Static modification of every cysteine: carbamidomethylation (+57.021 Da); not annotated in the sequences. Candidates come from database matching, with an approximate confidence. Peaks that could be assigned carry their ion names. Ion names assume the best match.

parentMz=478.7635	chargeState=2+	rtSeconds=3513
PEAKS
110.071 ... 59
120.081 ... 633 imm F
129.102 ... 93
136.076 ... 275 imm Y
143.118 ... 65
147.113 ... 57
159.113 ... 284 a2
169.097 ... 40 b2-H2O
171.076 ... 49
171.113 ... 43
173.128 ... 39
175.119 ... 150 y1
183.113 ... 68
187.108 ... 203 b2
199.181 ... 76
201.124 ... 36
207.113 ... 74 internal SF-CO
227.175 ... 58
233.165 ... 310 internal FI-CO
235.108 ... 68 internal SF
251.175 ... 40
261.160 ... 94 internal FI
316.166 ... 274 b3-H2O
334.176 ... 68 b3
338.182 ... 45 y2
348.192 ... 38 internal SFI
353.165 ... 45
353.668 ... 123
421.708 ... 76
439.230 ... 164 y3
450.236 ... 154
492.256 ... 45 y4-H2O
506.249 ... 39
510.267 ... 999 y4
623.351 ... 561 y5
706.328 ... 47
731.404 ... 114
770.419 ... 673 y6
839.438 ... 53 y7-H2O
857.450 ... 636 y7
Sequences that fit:
1. VSFIATYR | 0.99
Mods: none | Formula: C45H69N11O12 | Calculated mass: 955.5127 Da | Mass error: -0.3 ppm | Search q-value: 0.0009 | Protein's organism: Homo sapiens | Neutral mass: 955.512 Da | Termini: one end was not made by the enzyme | Order taken from the database: none

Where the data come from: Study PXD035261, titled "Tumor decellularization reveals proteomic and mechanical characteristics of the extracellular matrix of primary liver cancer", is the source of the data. Biological source: Homo sapiens. Enzyme used for proteolysis: trypsin. Peptides were fragmented with HCD and the spectra were recorded on Orbitrap Fusion Lumos.